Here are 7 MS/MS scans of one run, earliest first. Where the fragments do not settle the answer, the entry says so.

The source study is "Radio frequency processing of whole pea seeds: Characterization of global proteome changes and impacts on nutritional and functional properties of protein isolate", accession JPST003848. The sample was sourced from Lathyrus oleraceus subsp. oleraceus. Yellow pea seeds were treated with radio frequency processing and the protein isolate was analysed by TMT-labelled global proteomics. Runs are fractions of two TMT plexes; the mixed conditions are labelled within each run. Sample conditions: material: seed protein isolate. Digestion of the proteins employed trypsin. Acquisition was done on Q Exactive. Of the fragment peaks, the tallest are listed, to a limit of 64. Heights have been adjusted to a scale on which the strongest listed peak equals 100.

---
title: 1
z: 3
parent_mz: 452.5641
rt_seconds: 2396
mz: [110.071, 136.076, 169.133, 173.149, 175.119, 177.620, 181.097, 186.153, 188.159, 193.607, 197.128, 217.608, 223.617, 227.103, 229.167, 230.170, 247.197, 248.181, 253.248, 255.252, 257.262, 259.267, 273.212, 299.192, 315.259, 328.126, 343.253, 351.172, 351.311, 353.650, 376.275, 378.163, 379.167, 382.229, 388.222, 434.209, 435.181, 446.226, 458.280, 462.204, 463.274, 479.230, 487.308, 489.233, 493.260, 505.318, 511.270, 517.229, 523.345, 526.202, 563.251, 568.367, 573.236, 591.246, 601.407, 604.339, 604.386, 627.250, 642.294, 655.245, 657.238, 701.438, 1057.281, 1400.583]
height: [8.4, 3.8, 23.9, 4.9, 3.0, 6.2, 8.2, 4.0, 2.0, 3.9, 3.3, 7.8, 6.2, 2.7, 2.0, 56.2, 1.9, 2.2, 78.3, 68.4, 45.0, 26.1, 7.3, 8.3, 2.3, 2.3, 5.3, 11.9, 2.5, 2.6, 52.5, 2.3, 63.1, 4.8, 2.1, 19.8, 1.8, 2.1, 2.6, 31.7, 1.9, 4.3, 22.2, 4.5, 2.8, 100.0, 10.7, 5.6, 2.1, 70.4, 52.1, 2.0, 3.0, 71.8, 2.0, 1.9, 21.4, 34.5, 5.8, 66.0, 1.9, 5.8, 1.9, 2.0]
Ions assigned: {"y1 +K[+229.1629]": 376.28, "y2 +E": 505.32, "y3 +V": 604.39, "y4 +P": 701.44, "b1 +[+229.1629]-C[+45.9877]": 379.17, "b2 +M[+15.9949]": 526.20, "b3 +E": 655.25, "y2-H2O": 487.31, "b2-CH4SO": 462.20, "b3-CH4SO": 591.25, "a1": 351.17, "a3": 627.25, "internal PV-CO": 169.13, "internal PV": 197.13, "internal EP": 227.10, "intact tag": 230.17}
Best candidate: [+229.1629]-C[+45.9877]M[+15.9949]EPVEK[+229.1629] - 90%

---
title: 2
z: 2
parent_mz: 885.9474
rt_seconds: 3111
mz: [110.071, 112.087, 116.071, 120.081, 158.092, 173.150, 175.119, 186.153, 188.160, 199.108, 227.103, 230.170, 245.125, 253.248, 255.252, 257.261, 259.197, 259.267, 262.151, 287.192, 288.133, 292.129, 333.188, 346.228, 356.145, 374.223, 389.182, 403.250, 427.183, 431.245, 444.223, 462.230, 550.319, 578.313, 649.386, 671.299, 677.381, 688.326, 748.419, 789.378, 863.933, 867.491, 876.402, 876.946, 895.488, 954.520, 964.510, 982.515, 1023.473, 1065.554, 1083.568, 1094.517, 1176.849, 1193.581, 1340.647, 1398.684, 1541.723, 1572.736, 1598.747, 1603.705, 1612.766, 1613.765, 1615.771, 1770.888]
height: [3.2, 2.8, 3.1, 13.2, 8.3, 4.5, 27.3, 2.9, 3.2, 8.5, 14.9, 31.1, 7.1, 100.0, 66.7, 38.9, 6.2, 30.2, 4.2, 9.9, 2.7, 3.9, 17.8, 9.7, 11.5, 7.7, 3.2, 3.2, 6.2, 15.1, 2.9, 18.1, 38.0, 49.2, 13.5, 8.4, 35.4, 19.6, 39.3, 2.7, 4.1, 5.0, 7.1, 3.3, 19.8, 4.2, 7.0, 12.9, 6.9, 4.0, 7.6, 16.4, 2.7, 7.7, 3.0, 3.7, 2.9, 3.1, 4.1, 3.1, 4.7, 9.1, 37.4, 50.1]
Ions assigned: {"y1 +R": 175.12, "y2 +S": 262.15, "y3 +A": 333.19, "y4 +E": 462.23, "y6 +PE": 688.33, "y7 +T": 789.38, "y8 +S": 876.40, "y9 +F": 1023.47, "y10 +A": 1094.52, "y11 +V": 1193.58, "y12 +F": 1340.65, "b1 +[+229.1629]-G": 287.19, "b2 +S": 374.22, "b3 +G": 431.25, "b4 +F": 578.31, "b5 +V": 677.38, "b6 +A": 748.42, "b7 +F": 895.49, "b8 +S": 982.52, "b9 +T": 1083.57, "y1-NH3": 158.09, "y2-NH3": 245.13, "y4-H2O": 444.22, "y6-NH3": 671.30, "b8-H2O": 964.51, "b9-H2O": 1065.55, "a1": 259.20, "a2": 346.23, "a3": 403.25, "a4": 550.32, "a5": 649.39, "a7": 867.49, "a8": 954.52, "precursor-H2O(2+)": 876.95, "precursor": 1770.89, "internal TP": 199.11, "internal PE": 227.10, "internal SGF": 292.13, "internal PEE": 356.15, "internal PEEA": 427.18, "immonium R-NH3": 112.09, "immonium F": 120.08, "intact tag": 230.17}
Best candidate: [+229.1629]-GSGFVAFSTPEEASR - 99%
Theoretical neutral mass: 1769.8787 Da
Error: +0.9 ppm
Order not fixed by the main ion series: P10-E11

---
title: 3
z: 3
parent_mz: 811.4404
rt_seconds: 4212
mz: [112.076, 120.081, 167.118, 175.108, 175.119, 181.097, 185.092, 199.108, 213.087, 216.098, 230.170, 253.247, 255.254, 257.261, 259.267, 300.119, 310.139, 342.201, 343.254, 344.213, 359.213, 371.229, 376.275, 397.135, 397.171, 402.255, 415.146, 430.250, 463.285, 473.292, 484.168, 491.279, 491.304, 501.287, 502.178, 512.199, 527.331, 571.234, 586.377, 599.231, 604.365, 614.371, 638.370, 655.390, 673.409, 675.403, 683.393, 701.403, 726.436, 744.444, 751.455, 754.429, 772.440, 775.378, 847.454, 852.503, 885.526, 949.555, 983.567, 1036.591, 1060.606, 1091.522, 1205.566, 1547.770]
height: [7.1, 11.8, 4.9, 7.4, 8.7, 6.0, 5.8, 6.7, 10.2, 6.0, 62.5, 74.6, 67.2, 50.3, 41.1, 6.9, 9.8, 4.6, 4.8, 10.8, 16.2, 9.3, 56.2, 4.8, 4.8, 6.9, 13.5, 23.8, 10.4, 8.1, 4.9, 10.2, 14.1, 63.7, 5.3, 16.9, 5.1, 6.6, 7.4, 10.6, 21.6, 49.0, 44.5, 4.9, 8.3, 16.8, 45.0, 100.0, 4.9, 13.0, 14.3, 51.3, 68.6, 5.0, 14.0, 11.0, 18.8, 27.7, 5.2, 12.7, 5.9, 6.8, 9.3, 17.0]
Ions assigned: {"y1 +K[+229.1629]": 376.28, "y2 +D": 491.30, "y3 +F": 638.37, "y4 +I": 751.46, "y5 +T": 852.50, "y6 +P": 949.56, "y7 +S": 1036.59, "y12": 1547.77, "b1 +[+229.1629]-E": 359.21, "b2 +A": 430.25, "b3 +A": 501.29, "b4 +L": 614.37, "b5 +S": 701.40, "b6 +A": 772.44, "b7 +I": 885.53, "b5-H2O": 683.39, "b6-H2O": 754.43, "a2": 402.26, "a3": 473.29, "a4": 586.38, "a5": 673.41, "a6": 744.44, "internal PT-H2O": 181.10, "internal SP": 185.09, "internal PT": 199.11, "internal PD": 213.09, "internal PDS": 300.12, "internal PPD": 310.14, "internal PPDS": 397.17, "internal PDSD": 415.15, "internal PDSDS": 502.18, "internal PPDSD": 512.20, "internal PPDSDS": 599.23, "immonium F": 120.08, "intact tag": 230.17}
Best candidate: [+229.1629]-EAALSAIPPDSDSPTIFDK[+229.1629] - 99%
Theoretical neutral mass: 2431.2888 Da
Error: +4.3 ppm
Order not fixed by the main ion series: P8-D12

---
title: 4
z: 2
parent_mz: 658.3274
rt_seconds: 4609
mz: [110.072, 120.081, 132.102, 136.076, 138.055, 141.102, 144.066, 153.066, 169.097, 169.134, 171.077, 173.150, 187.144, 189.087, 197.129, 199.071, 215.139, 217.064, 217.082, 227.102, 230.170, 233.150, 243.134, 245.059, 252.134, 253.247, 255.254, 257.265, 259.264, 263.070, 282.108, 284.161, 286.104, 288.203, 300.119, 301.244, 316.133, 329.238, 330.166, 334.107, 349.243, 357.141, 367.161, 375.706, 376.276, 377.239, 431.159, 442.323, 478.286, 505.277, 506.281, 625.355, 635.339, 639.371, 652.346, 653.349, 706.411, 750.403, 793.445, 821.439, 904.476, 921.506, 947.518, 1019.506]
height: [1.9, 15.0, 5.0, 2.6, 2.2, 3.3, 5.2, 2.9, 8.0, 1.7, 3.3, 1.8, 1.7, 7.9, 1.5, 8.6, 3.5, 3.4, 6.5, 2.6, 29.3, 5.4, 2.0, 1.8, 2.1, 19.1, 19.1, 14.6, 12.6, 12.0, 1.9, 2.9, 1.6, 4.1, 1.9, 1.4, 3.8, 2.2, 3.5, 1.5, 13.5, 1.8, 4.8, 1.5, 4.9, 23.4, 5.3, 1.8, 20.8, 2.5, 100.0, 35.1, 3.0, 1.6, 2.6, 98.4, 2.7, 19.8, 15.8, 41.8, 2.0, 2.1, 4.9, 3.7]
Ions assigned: {"y1 +L": 132.10, "y2 +T": 233.15, "b1 +[+229.1629]-F": 377.24, "b2 +E": 506.28, "b3 +F": 653.35, "b4 +P": 750.40, "b5 +A": 821.44, "y2-H2O": 215.14, "y3-H2O": 330.17, "b3-H2O": 635.34, "b6-CH4SO": 904.48, "b7-CH4SO": 1019.51, "a1": 349.24, "a2": 478.29, "a3": 625.36, "a5": 793.45, "internal PA-CO": 141.10, "internal PA": 169.10, "internal DT-CO": 189.09, "internal DT-H2O": 199.07, "internal DT": 217.08, "internal M[+15.9949]D": 263.07, "internal PAM[+15.9949]": 316.13, "internal AM[+15.9949]D": 334.11, "internal PAM[+15.9949]D": 431.16, "immonium F": 120.08, "intact tag": 230.17}
Best candidate: [+229.1629]-FEFPAM[+15.9949]DTL - 99%
Theoretical neutral mass: 1314.6369 Da
Error: +2.6 ppm
Order not fixed by the main ion series: M6-D7

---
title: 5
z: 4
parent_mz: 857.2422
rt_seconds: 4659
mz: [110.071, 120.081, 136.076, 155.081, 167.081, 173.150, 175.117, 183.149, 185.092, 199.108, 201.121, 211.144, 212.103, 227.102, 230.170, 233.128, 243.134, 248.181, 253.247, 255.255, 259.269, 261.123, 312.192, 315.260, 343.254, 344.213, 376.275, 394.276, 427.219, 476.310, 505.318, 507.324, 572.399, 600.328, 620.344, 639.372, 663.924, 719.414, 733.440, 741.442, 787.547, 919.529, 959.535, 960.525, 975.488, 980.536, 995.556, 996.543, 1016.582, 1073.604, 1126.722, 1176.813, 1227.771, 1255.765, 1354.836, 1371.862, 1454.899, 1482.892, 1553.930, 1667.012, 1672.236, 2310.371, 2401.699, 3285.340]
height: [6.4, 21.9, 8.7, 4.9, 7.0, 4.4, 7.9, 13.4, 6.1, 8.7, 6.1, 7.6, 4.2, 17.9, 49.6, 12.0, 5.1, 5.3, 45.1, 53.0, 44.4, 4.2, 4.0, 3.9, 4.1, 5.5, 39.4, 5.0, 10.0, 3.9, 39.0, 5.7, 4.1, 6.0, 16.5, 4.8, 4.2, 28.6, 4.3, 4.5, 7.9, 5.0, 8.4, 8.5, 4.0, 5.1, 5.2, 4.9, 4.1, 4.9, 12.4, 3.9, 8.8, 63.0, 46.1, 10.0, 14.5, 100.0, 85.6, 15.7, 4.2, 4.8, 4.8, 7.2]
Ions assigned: {"y1 +K[+229.1629]": 376.28, "y2 +E": 505.32, "y3 +D": 620.34, "y4 +V": 719.41, "y6 +SI": 919.53, "y7 +P": 1016.58, "y8 +G": 1073.60, "b3 +[+229.1629]-SIK[+229.1629]": 787.55, "b3(2+)": 394.28, "b5(2+) +PE": 507.32, "b6 +L": 1126.72, "b7 +E": 1255.77, "b8 +V": 1354.84, "b9 +Q": 1482.89, "b10 +A": 1553.93, "b11 +I": 1667.01, "b9-NH3(2+)": 733.44, "a7": 1227.77, "a9": 1454.90, "internal GP": 155.08, "internal PS-H2O": 167.08, "internal IP-CO": 183.15, "internal PS": 185.09, "internal PE-CO": 199.11, "internal IP": 211.14, "internal PE": 227.10, "internal PY-CO": 233.13, "internal EL": 243.13, "internal PY": 261.12, "internal PIT": 312.19, "internal PITD": 427.22, "immonium Y": 136.08, "intact tag": 230.17}
Best candidate: [+229.1629]-SIK[+229.1629]PELEVQAIPITDPYGPSIVDEK[+229.1629] - 98%
Theoretical neutral mass: 3424.9314 Da
Error: +2.4 ppm
Order not fixed by the main ion series: S1-K3, P4-E5, P12-Y17, S20-I21

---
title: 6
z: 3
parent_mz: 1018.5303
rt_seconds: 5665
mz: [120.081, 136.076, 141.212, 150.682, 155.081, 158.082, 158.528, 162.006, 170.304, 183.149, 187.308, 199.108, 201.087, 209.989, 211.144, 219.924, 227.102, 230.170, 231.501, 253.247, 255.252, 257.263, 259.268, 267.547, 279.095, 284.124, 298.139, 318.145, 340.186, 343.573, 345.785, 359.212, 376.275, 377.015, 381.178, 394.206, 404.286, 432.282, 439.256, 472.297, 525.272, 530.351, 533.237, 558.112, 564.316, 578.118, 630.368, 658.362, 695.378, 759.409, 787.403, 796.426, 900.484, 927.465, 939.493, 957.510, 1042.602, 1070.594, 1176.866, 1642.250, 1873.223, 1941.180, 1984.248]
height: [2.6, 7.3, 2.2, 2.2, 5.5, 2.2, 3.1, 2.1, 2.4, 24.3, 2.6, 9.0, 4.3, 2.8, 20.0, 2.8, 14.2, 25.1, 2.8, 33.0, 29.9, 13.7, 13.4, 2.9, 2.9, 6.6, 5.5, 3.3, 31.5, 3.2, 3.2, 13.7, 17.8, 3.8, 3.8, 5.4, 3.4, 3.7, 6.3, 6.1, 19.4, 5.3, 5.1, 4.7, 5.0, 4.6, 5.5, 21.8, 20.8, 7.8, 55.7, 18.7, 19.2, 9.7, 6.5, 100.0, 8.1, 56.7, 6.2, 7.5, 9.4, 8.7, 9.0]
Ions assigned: {"y1 +K[+229.1629]": 376.28, "y2 +C[+45.9877]": 525.27, "y4 +GI": 695.38, "y5 +T": 796.43, "y6 +M": 927.47, "b1 +[+229.1629]-E": 359.21, "b2 +L": 472.30, "b4 +GE": 658.36, "b5 +E": 787.40, "b6 +I": 900.48, "b7 +G": 957.51, "b8 +I": 1070.59, "b7-H2O": 939.49, "a4": 630.37, "a5": 759.41, "a8": 1042.60, "internal GP": 155.08, "internal IP-CO": 183.15, "internal PE-CO": 199.11, "internal EA": 201.09, "internal IP": 211.14, "internal PE": 227.10, "internal GPE": 284.12, "internal PEA": 298.14, "internal YGP": 318.15, "internal PIE": 340.19, "internal PIEV": 439.26, "immonium Y": 136.08, "intact tag": 230.17}
Best candidate: [+229.1629]-ELGEEIGIPIEVYGPEATMTGIC[+45.9877]K[+229.1629] - 45%; [+229.1629]-ELGEEIGIPLEVYGPEATMTGIC[+45.9877]K[+229.1629] - 45%

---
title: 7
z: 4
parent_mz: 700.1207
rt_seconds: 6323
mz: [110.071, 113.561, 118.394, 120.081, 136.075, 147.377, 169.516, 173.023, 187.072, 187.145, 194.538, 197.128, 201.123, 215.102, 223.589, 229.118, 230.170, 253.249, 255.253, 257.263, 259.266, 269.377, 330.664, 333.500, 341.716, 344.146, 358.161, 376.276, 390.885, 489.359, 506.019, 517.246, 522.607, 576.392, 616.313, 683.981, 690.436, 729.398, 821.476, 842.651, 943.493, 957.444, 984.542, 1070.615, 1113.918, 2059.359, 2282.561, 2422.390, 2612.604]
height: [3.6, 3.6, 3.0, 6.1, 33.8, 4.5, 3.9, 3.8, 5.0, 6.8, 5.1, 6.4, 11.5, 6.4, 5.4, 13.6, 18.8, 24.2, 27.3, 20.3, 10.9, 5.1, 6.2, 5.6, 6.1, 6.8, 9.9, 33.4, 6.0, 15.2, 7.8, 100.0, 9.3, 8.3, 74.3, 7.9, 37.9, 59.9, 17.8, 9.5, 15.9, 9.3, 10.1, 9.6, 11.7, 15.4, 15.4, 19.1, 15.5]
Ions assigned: {"y1 +K[+229.1629]": 376.28, "y2 +L": 489.36, "y3 +S": 576.39, "y5 +GG": 690.44, "y6 +M": 821.48, "y7 +Y": 984.54, "b3 +[+229.1629]-GDD": 517.25, "b4 +V": 616.31, "b5 +I": 729.40, "b7 +VD": 943.49, "internal DA": 187.07, "internal SL": 201.12, "internal DV": 215.10, "internal DL": 229.12, "internal DLD": 344.15, "internal LED": 358.16, "immonium Y": 136.08, "intact tag": 230.17}
Best candidate: [+229.1629]-GDDVIVDLDATLEDLYMGGSLK[+229.1629] - 90%
Theoretical neutral mass: 2796.4509 Da
Error: +1.0 ppm
Order not fixed by the main ion series: G1-D3, V6-D7, L8-L15